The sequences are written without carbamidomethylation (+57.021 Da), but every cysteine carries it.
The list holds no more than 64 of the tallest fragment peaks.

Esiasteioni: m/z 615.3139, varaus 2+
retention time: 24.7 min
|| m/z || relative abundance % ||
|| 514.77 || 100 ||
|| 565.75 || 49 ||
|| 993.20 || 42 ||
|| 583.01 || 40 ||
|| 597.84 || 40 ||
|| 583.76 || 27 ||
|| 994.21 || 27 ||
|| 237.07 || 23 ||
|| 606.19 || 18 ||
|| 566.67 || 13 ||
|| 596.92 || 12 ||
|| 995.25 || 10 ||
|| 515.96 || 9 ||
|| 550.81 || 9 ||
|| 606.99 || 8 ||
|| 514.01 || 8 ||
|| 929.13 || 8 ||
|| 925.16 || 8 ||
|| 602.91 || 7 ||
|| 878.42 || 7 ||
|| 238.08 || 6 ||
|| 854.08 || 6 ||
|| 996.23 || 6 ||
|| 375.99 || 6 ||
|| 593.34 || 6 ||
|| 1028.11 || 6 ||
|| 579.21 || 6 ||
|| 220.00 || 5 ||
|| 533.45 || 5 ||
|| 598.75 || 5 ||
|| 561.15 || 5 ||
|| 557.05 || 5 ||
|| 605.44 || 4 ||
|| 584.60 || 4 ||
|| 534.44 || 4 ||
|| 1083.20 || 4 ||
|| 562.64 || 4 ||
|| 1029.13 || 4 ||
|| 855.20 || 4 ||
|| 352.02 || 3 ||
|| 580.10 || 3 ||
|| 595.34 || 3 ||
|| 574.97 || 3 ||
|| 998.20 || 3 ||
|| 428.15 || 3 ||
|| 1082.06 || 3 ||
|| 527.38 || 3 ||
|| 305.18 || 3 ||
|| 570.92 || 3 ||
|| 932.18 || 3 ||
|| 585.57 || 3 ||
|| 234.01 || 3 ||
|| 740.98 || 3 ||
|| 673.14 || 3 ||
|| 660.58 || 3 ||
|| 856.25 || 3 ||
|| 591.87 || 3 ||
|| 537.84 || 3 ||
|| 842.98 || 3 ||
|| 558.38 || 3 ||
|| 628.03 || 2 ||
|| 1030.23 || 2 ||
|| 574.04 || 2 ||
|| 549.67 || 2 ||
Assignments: 234.01 (y2), 375.99 (y4), 993.20 (y9), 565.75 (y10²⁺), 237.07 (b2), 352.02 (b3), 628.03 (b5), 740.98 (b6), 854.08 (b7), 925.16 (b8), 1083.20 (b10), 606.19 (p-H2O²⁺), 855.20 (b7 isotope), 994.21 (y9 isotope)
Peptide candidates:
1) VHDEM[Oxidation]LLAASK | 99%
Modified residues: oxidation on M5
Formula: C52H88N14O18S
Theoretical neutral mass: 1228.6122 Da
Intensity explained: 31%
Stretches of unproven order: E4-M5

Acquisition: Protease for the digest: trypsin. The spectra were recorded with CID fragmentation. MS2 resolution: low (0.5 m/z tolerance).